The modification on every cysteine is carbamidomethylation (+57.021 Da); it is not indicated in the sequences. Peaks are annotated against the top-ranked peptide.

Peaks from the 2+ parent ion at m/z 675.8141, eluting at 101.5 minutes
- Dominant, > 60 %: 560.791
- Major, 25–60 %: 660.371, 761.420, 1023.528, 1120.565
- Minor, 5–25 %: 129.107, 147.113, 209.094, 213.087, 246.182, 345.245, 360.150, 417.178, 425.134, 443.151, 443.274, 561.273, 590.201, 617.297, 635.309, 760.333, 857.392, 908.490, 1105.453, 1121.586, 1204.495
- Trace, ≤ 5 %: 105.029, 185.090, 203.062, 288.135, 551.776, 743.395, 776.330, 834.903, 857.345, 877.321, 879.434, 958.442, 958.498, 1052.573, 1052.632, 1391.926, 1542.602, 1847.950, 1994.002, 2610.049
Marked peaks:
147.113  y1
185.090  DP-CO internal
213.087  DP internal
246.182  y2
288.135  TW internal
345.245  y3
417.178  TWE internal
425.134  b4-H2O
551.776  y9-H2O++
560.791  y9++
590.201  b5
660.371  y5
743.395  y6-H2O
761.420  y6
776.330  PDFTWE internal
877.321  b7
908.490  y7
1023.528  y8
1105.453  b9
1120.565  y9
1204.495  b10
Possible identities:
* DDPDFTWEVVK [99%]
Molecular formula: C62H87N13O21
Share of listed intensity explained: 76%
Backbone bonds with an ion: 9 of 10
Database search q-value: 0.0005
Precursor neutral mass: 1349.614 Da
Residues whose order the peaks leave open: none

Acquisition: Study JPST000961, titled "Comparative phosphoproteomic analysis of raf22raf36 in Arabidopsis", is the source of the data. The sample derives from Arabidopsis thaliana. The peptides come from proteins digested with trypsin. Instrument for these spectra: TripleTOF 5600.